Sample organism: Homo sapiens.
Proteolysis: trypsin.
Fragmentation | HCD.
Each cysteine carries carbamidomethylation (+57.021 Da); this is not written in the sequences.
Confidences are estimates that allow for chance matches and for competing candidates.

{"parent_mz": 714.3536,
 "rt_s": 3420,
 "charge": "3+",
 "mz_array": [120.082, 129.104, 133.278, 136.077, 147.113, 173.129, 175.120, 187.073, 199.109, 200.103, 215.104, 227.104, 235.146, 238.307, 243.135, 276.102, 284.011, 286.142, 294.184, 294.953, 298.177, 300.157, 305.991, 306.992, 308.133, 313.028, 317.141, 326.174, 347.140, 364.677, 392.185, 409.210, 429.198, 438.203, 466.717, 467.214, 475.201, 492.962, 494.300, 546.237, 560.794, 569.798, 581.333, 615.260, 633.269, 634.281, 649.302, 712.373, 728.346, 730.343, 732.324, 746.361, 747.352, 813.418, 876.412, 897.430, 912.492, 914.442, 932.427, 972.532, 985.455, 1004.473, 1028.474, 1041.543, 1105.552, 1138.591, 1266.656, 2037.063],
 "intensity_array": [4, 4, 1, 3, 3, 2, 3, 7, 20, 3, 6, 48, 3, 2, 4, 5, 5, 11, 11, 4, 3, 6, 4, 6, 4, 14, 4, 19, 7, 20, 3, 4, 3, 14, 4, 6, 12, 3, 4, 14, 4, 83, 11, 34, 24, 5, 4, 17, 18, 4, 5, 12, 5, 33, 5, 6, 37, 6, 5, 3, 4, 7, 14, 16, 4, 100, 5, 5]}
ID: M[Oxidation]QAQASIEGAPEVTMSSLFK 99%
Modifications: oxidation on M1
Molecular formula: C91H149N23O32S2
Calculated monoisotopic mass: 2140.0180 Da
Share of listed intensity explained: 74%
Bond coverage: 17 of 19
Source protein: Mitochondrial adenyl nucleotide antiporter SLC25A25 (SLC25A25, Q6KCM7)
Taxon: Homo sapiens
Measured neutral mass: 2140.039 Da
Residues the ladder does not order: M1-Q2, S17-L18
Annotation:
120.08	imm F
129.10	y_1-H2O
147.11	y_1
187.07	int EG
199.11	int PE-CO
200.10	int QA
227.10	int PE
243.14	int IE
276.10	b_2
294.18	y_2
300.16	int IEG
326.17	int PEV
347.14	b_3
475.20	b_4
494.30	y_4
546.24	b_5
560.79	y_10-H2O(2+)
569.80	y_10(2+)
581.33	y_5
615.26	b_6-H2O
633.27	b_6
712.37	y_6
728.35	b_7-H2O
746.36	b_7
813.42	y_7
912.49	y_8
932.43	b_9
985.46	b_10-H2O
1041.54	y_9
1138.59	y_10
1266.66	y_12